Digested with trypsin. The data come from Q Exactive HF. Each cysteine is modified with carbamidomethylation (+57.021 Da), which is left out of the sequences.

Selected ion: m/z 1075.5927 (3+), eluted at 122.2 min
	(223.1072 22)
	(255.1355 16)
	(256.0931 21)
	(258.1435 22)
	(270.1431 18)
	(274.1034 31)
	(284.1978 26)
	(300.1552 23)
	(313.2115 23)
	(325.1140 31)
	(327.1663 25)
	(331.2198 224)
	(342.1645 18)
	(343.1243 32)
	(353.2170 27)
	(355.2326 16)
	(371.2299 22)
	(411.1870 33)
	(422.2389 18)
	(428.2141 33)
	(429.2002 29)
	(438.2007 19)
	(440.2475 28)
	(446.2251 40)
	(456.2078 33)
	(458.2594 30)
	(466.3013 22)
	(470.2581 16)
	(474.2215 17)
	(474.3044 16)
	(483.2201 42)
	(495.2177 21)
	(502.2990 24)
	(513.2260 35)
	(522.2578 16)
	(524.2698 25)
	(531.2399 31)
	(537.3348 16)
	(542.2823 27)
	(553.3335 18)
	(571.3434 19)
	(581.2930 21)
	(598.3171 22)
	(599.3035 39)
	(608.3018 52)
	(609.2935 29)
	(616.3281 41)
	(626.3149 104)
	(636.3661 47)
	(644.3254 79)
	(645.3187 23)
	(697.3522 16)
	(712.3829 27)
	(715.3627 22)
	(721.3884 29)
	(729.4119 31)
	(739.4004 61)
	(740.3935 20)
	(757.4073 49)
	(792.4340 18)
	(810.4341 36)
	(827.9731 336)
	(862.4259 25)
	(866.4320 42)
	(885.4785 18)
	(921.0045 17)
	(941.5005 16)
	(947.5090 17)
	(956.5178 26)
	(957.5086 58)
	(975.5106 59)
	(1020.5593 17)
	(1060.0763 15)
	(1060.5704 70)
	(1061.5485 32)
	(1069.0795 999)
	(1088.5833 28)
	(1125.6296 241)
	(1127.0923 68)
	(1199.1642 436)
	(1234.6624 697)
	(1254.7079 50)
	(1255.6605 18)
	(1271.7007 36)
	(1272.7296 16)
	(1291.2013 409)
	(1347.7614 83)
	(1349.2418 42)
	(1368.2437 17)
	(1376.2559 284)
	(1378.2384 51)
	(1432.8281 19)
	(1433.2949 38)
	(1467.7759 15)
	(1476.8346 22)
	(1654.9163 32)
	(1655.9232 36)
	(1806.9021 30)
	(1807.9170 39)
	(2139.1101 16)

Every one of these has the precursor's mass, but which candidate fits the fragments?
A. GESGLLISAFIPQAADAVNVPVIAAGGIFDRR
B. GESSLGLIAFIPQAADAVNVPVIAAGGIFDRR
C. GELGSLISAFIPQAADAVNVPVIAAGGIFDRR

Answer: B (GESSLGLIAFIPQAADAVNVPVIAAGGIFDRR). The number of matched b and y ions is 17 for A, 24 for B and 17 for C.

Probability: 90%
Annotation: 331.22 [y2], 1271.70 [y12], 636.37 [y12 2+], 1654.92 [y16], 827.97 [y16 2+], 885.48 [y17 2+], 921.00 [y18 2+], 956.52 [y19 2+], 1020.56 [y20 2+], 1069.08 [y21 2+], 1125.63 [y22 2+], 1199.16 [y23 2+], 1234.66 [y24 2+], 1291.20 [y25 2+], 1347.76 [y26 2+], 1376.26 [y27 2+], 1432.83 [y28 2+], 274.10 [b3], 474.22 [b5], 531.24 [b6], 644.33 [b7], 757.41 [b8], 975.51 [b10], 1088.58 [b11], 313.21 [y2-H2O], 1254.71 [y12-NH3], 947.51 [y19-H2O 2+], 1060.08 [y21-H2O 2+], 1060.57 [y21-NH3 2+], 256.09 [b3-H2O], 343.12 [b4-H2O], 456.21 [b5-H2O], 513.23 [b6-H2O], 626.31 [b7-H2O], 739.40 [b8-H2O], 810.43 [b9-H2O], 957.51 [b10-H2O], 446.23 [a5], 616.33 [a7], 729.41 [a8], 258.14 [SLG internal], 284.20 [LGL internal], 355.23 [GLIA internal], 371.23 [SLGL internal], 483.22 [PQAAD internal], 1655.92 [y16 M+1]